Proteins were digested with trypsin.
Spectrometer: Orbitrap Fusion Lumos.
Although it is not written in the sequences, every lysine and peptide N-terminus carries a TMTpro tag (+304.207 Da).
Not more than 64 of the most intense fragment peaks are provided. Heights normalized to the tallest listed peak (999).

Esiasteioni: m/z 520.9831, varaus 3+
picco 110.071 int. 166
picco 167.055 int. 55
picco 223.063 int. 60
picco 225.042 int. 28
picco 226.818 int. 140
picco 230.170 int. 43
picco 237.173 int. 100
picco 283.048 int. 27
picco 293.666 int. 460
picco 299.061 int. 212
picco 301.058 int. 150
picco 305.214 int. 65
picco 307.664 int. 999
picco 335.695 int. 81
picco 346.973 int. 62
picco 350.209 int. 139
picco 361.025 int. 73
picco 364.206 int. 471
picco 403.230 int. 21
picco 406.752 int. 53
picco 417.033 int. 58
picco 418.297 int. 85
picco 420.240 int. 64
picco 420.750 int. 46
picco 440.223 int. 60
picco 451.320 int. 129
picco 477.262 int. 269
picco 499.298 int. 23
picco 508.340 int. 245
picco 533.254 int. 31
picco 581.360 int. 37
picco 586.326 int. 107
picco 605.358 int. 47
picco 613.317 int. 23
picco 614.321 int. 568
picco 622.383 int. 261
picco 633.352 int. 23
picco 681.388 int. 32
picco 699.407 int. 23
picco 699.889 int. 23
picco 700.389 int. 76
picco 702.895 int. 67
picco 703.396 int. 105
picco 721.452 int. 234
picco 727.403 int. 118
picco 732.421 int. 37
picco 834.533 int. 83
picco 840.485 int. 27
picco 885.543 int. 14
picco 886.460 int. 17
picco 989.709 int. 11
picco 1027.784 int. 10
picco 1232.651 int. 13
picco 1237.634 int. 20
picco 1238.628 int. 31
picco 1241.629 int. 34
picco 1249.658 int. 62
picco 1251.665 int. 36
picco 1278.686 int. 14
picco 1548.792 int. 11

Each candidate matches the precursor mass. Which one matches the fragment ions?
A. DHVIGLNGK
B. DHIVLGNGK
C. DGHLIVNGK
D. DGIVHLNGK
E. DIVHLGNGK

The answer is C.

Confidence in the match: secure
Fragment assignments: 451.320 [y1], 508.340 [y2], 622.383 [y3], 721.452 [y4], 834.533 [y5], 420.240 [b1], 477.262 [b2], 614.321 [b3], 307.664 [b3(2+)], 727.403 [b4], 364.206 [b4(2+)], 840.485 [b5], 420.750 [b5(2+)], 605.358 [y3-NH3], 586.326 [a3], 699.407 [a4], 110.071 [imm. H], 305.214 [intact tag]